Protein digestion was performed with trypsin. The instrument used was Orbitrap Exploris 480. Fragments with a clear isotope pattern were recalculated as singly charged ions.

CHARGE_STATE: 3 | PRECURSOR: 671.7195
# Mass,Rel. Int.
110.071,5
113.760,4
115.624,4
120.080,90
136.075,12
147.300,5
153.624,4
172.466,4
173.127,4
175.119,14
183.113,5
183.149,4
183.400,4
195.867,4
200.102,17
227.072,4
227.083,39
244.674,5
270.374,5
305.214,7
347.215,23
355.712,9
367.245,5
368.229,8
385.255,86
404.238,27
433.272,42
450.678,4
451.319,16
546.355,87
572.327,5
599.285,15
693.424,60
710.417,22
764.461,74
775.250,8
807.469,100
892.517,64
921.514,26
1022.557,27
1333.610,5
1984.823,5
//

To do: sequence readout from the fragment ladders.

Given a precursor m/z of 671.7195 and a charge of 3+, the neutral mass equals 2012.137 Da.

The y-ion series, read from the C-terminus, with a start of 19.018 (water plus a proton):
y1 175.119: +156.101 = R
y3 385.255: +210.136 = a gap (could be L/I + P, in either order)
y 710.417: +325.162 = a gap, left open
y 807.469: +97.052 = P
y 921.514: +114.045 = N
y 1022.557: +101.043 = T
Going from the last y ion to the whole peptide (MH+): 990.59 = a gap, left open

b ladder, read from the N-terminal end, beginning with a proton (1.007):
b1 433.272: +432.265 = Q with the terminal +304.21
b2 546.355: +113.083 = L/I
b3 693.424: +147.069 = F
b4 764.461: +71.037 = A
b5 892.517: +128.056 = Q

From b 892.517, y 1022.557 and the neutral mass: 99.08 = V

Result: (tmtpro)-QLFAQVTNP{325.162}{210.136}R, incomplete where a mass is shown. L is written for L/I.

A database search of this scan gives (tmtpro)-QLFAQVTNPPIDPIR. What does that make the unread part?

325.162: PID, 325.164 by calculation
210.136: PI, 210.137 by calculation
Total: 2012.138 Da calculated, 2012.137 Da from the precursor.

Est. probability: 0.99
Labelled peaks: y(1) at 175.119; y(3) at 385.255; y(6) at 710.417; y(6)^2 at 355.712; y(7) at 807.469; y(7)^2 at 404.238; y(8) at 921.514; y(9) at 1022.557; b(1) at 433.272; b(2) at 546.355; b(3) at 693.424; b(4) at 764.461; b(5) at 892.517; y(3)-H2O at 367.245; y(3)-NH3 at 368.229; int AQ at 200.102; imm F at 120.080; tag ion at 305.214